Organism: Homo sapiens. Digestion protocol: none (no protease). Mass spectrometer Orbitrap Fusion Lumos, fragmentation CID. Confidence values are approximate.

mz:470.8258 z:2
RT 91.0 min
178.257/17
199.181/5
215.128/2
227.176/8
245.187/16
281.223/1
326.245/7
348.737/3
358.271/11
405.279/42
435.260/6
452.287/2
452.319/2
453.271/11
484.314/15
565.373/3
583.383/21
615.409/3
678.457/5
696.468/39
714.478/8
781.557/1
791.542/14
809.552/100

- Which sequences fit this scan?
  IIVGTVLII
Probability correct: 0.95

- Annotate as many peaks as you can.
  809.55 is b8; 696.47 is b7; 583.38 is b6; 245.19 is y2; 484.31 is b5; 791.54 is b8-H2O; 358.27 is y3; 227.18 is b2; 714.48 is y7; 326.25 is b3; 678.46 is b7-H2O; 199.18 is a2; 565.37 is b6-H2O; 615.41 is y6; 781.56 is a8

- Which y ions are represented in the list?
  y2, y3, y6 and y7.

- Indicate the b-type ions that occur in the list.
  b2, b3, b5, b6, b7 and b8.